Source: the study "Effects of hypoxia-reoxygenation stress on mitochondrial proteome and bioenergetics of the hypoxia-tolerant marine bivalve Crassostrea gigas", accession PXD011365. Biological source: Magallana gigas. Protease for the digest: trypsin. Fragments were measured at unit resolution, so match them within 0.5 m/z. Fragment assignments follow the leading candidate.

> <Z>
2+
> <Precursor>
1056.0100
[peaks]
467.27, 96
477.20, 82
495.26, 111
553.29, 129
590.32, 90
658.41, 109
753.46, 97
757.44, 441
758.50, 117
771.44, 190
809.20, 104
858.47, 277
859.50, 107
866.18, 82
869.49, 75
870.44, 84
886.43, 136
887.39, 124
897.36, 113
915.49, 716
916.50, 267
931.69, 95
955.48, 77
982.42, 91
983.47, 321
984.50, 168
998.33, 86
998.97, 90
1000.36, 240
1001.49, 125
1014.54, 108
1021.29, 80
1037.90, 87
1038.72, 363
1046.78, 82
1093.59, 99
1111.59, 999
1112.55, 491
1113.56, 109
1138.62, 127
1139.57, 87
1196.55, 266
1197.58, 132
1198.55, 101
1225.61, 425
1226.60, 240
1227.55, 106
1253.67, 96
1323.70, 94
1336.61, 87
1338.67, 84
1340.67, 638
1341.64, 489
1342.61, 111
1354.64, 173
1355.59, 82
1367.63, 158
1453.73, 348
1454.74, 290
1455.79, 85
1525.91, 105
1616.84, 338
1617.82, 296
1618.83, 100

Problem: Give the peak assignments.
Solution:
- 553.29: y5+
- 757.44: y7+ +GF
- 858.47: y8+ +T
- 915.49: y9+ +G
- 1014.54: y10+ +V
- 1111.59: y11+ +P
- 1225.61: y12+ +N
- 1340.67: y13+ +D
- 1453.73: y14+ +I
- 1616.84: y15+ +Y
- 809.20: y15++
- 495.26: b4+
- 658.41: b5+ +Y
- 771.44: b6+ +I
- 886.43: b7+ +D
- 1000.36: b8+ +N
- 1196.55: b10+ +PV
- 1253.67: b11+ +G
- 1354.64: b12+ +T
- 1093.59: y11-H2O+
- 477.20: b4-H2O+
- 753.46: b6-H2O+
- 869.49: b7-NH3+
- 982.42: b8-H2O+
- 983.47: b8-NH3+
- 1336.61: b12-H2O+
- 467.27: a4+
- 758.50: y7+ isotope
- 859.50: y8+ isotope
- 916.50: y9+ isotope
- 984.50: b8-NH3+ isotope
- 1001.49: b8+ isotope
- 1112.55: y11+ isotope
- 1197.58: b10+ isotope
- 1226.60: y12+ isotope
- 1341.64: y13+ isotope
- 1355.59: b12+ isotope
- 1454.74: y14+ isotope
- 1617.82: y15+ isotope

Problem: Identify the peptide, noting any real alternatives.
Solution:
1) YSMIYIDNPVGTGFSFTAK (99%)

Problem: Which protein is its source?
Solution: Putative serine carboxypeptidase CPVL (CGI_10007785, K1Q7K0), residues 155 to 173; the same sequence is also encoded elsewhere (other genes: 3).

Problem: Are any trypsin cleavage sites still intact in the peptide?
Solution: None present.

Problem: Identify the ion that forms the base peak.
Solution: You are looking at y11+ at m/z 1111.59, which corresponds to the last 11 residues (PVGTGFSFTAK), charge 1+.

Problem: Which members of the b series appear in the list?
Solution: b4, b5, b6, b7, b8, b10, b11 and b12.